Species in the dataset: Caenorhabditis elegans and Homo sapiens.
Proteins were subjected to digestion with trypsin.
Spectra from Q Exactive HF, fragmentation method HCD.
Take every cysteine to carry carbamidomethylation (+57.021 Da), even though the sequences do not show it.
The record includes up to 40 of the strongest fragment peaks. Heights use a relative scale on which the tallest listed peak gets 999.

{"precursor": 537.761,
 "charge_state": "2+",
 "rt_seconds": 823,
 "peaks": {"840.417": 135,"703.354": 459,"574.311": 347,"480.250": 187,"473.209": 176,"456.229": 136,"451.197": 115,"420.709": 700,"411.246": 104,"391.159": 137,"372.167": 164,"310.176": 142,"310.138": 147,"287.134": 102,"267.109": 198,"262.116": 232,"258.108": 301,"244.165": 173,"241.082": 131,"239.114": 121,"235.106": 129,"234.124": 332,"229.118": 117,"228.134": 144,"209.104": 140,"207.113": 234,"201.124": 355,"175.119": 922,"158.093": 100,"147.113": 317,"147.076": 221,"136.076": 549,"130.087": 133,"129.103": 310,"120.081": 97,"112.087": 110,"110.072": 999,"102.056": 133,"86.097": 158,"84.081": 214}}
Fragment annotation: y1 +R at 175.119 | y3 +VH at 411.246 | y4 +Y at 574.311 | y5 +E at 703.354 | y6 +H at 840.417 | y6++ at 420.709 | y7++ +A at 456.229 | b2 +YA at 235.106 | b3 +H at 372.167 | y1-NH3 at 158.093 | a2 at 207.113 | AH internal at 209.104 | HE-CO internal at 239.114 | HE internal at 267.109 | imm E at 102.056 | imm H at 110.072 | imm R-NH3 at 112.087 | imm Y at 136.076
Shortlist: {"YAHEYVHR": 0.99}
Formula: C49H67N15O13
Calculated monoisotopic mass: 1073.5043 Da
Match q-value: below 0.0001
From protein: Prolyl 4-hydroxylase subunit alpha-2 (phy-2, Q20065)
Residues: 56-63
Species: Caenorhabditis elegans
Measured neutral mass: 1073.507 Da